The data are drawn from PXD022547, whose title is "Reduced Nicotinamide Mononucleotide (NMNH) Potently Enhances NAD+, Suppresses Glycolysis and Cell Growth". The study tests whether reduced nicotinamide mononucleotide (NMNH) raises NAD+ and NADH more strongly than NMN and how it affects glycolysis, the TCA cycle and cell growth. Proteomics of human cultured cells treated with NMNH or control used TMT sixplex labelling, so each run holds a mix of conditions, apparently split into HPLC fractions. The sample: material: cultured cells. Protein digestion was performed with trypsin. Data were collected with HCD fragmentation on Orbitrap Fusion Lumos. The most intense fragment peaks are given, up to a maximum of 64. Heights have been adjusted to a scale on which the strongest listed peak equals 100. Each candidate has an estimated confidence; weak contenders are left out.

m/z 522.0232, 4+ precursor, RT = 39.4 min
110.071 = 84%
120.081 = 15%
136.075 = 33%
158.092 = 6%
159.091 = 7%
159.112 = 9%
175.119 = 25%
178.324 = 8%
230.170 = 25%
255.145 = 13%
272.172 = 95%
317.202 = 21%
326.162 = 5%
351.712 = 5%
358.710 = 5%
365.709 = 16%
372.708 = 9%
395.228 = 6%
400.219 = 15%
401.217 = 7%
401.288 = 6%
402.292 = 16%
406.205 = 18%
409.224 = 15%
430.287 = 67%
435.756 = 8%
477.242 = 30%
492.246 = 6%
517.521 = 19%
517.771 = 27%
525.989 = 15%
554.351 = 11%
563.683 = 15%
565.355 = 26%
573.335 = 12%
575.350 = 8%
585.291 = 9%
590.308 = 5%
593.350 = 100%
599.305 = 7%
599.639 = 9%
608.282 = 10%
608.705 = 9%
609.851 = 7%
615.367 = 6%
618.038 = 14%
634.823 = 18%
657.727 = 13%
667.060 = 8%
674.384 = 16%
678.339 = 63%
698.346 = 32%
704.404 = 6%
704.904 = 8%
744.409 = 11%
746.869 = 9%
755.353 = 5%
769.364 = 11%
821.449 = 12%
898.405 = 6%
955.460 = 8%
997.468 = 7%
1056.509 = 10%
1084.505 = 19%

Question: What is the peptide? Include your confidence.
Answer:
#1 (+229.16)-SLYHSVEWRPAEEPR (confidence 99%)

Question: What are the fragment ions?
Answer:
  175.119 y1
  272.172 y2
  401.217 y3
  698.346 y6
  585.291 y9^2
  634.823 y10^2
  678.339 y11^2
  746.869 y12^2
  317.202 b1
  430.287 b2
  593.350 b3
  365.709 b4^2
  409.224 b5^2
  158.092 y1-NH3
  255.145 y2-NH3
  400.219 b5-H2O^2
  402.292 a2
  565.355 a3
  517.521 parent-H2O^4
  517.771 parent-NH3^4
  110.071 Imm-H
  136.075 Imm-Y
  159.091 Imm-W
  230.170 whole tag

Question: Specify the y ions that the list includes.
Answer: y1, y2, y3, y6, y9, y10, y11 and y12.

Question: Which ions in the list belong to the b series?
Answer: b1, b2, b3, b4 and b5.

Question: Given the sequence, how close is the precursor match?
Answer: -0.3 ppm, based on a calculated m/z of 522.0233.

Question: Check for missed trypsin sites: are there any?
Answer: No.